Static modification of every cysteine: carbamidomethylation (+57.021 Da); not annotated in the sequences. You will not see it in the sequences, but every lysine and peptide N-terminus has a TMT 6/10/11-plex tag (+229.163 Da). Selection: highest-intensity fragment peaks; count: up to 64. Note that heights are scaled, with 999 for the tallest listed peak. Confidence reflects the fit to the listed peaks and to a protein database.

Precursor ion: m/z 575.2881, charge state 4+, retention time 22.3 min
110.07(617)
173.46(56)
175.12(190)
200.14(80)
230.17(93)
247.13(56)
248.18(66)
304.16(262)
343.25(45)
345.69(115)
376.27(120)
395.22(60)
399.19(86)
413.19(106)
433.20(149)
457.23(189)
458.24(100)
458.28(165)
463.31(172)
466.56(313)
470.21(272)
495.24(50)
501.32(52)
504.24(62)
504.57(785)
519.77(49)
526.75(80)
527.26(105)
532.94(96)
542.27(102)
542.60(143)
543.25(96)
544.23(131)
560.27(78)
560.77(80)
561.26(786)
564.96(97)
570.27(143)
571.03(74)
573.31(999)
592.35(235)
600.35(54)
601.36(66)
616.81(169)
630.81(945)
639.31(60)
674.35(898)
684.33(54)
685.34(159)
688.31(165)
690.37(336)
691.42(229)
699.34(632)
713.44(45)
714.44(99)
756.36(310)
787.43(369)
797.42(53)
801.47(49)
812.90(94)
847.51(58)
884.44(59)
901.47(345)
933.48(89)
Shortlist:
#1 IDDCREELHNLLQEER | secure
Error: -1.7 ppm
Matched intensity: 67%
Cleavages seen: 11 of 15
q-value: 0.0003
Protein match: Putative ADP-ribosylation factor (CTHT_0022370, G0S432)
Protein's organism: Chaetomium thermophilum
Neutral mass: 2297.123 Da
Peak annotations:
  573.31 b3
  630.81 b8(2+)
  674.35 y5
  561.26 y4
  504.57 b10(3+)
  699.34 b9(2+)
  110.07 Imm-H
  787.43 y6
  901.47 y7
  466.56 b9(3+)
  756.36 b10(2+)
  304.16 y2
  175.12 y1
  458.28 b2
  433.20 y3
  542.60 b11(3+) M+1
  544.23 y4-17
  542.27 b11(3+)
  543.25 y4-18
  812.90 b11(2+)
  230.17 cleaved tag
  571.03 parent-17(4+)
  884.44 y7-17
  519.77 y8(2+)
  343.25 b1

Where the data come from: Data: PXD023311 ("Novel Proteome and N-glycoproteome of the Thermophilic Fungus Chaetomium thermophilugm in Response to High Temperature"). Sample from Thermochaetoides thermophila. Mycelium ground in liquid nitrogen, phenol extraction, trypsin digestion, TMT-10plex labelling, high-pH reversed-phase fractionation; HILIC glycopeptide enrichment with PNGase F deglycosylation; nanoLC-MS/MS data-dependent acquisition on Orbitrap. Proteolysis: trypsin. The fragmentation method was HCD, and the measurements were made on Q Exactive Plus.